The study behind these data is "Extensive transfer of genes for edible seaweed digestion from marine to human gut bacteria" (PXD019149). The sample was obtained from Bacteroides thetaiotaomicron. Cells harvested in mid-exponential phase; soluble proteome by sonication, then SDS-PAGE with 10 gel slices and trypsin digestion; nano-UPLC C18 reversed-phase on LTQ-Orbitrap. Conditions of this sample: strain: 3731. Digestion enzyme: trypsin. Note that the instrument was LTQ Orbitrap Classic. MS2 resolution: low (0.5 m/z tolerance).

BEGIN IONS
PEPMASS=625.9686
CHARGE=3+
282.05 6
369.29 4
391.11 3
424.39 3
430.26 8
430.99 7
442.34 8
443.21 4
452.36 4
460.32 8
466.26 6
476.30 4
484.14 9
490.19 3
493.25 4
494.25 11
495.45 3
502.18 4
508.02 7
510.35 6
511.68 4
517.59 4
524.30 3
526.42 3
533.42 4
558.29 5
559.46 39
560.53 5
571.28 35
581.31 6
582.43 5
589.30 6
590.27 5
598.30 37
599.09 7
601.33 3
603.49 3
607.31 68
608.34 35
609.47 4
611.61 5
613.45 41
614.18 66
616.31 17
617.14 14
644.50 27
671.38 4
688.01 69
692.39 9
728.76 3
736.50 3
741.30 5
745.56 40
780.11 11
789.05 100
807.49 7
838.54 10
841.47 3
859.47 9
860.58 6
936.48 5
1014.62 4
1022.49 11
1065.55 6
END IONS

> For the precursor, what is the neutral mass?
The calculation (m/z − 1.00728) × 3 returns 1874.884 Da.

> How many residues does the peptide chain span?
It contains 17 residues.

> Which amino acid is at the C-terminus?
The residue is arginine (R).

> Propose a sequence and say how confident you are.
EAVSDSGLDVEKEDLNR
Posterior probability: 99%

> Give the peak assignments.
- 484.14: b5-H2O
- 502.18: b5
- 559.46: y9++
- 571.28: b6-H2O
- 589.30: b6
- 644.50: y11++
- 688.01: y12++
- 745.56: y13++
- 780.11: y14-H2O++
- 789.05: y14++
- 838.54: y15++

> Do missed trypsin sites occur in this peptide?
Cleavage did not occur after K12; the total is 1.

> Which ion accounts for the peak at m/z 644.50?
m/z 644.50: y11++, the last 11 residues (GLDVEKEDLNR), charge 2+.

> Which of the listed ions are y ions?
y9, y11, y12, y13, y14 and y15.